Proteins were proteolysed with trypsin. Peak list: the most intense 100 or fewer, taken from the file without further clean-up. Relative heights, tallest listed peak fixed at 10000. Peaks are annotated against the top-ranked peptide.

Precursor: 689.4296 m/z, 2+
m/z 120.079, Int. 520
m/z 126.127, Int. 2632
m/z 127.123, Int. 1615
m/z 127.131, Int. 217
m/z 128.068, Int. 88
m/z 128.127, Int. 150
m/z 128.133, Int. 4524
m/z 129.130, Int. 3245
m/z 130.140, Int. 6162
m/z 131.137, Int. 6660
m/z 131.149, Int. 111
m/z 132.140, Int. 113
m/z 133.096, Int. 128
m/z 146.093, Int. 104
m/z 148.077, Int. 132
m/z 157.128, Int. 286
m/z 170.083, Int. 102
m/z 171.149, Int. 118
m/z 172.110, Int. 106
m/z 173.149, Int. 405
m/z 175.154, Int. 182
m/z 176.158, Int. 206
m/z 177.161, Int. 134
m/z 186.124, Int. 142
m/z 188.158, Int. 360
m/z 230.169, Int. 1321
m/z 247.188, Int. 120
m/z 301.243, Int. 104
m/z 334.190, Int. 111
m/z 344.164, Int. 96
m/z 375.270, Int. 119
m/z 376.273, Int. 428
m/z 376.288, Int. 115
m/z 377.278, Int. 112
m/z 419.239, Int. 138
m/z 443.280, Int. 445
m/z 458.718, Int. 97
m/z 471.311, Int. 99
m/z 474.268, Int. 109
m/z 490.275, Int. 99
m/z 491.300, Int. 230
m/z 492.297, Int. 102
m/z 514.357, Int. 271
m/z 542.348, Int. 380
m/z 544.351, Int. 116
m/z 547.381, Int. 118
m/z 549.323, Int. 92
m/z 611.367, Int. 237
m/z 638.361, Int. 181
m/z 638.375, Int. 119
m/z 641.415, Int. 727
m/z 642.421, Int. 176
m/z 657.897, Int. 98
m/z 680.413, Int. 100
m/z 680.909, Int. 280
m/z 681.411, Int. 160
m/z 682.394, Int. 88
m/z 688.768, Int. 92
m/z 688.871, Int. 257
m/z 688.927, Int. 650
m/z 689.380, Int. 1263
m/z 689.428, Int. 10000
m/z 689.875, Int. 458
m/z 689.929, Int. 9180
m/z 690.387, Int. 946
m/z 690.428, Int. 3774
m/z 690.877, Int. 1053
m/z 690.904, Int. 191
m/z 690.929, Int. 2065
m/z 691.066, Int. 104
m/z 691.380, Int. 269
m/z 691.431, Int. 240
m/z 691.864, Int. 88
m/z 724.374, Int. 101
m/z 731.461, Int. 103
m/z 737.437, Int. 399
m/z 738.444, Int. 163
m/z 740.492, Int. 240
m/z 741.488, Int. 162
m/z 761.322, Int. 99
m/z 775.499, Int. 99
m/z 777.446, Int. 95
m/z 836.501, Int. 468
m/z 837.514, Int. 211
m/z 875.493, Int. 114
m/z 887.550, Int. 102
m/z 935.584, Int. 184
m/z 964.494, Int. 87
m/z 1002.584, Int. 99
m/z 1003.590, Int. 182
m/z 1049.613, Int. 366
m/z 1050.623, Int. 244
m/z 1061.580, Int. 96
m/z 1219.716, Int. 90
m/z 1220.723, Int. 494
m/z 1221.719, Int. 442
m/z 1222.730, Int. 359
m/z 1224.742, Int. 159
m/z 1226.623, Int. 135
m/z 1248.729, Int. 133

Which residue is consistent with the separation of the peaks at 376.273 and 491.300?
They sit 115.027 apart, and that matches aspartate (D) (residue mass 115.027).

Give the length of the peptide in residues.
8 residues long.

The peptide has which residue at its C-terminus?
Lysine, symbol K.

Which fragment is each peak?
y1 +K[TMT6plex] at 376.273 | y2 +D at 491.300 | y3 +F at 638.375 | y4 +V at 737.437 | y5 +V at 836.501 | y6 +V at 935.584 | y7 +N at 1049.613 | b2 +[TMT6plex]-VN at 443.280 | b3 +V at 542.348 | b4 +V at 641.415 | b5 +V at 740.492 | b6 +F at 887.550 | b7 +D at 1002.584 | y2-17 at 474.268 | a1 at 301.243 | a3 at 514.357 | precursor-18^2 at 680.413 | precursor-17^2 at 680.909 | precursor^2 at 689.428 | imm(F) at 120.079 | whole tag at 230.169 | reporter at 126.127 | reporter at 127.123 | reporter at 127.131 | reporter at 128.127 | reporter at 128.133 | reporter at 129.130 | reporter at 130.140 | reporter at 131.137 | reporter at 131.149 | reporter+i at 132.140 | y1+i at 377.278 | b4+i at 642.421 | precursor-17^2+i at 681.411 | precursor^2+i at 689.929 | precursor^2+2i at 690.428 | precursor^2+3i at 690.929 | y4+i at 738.444 | y7+i at 1050.623

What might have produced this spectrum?
  [TMT6plex]-VNVVVFDK[TMT6plex], very strong, 99%

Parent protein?
HMA domain-containing protein (HaLaN_09767, A0A699Z3H7, Haematococcus lacustris), residues 498 to 505.

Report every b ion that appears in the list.
b2, b3, b4, b5, b6 and b7.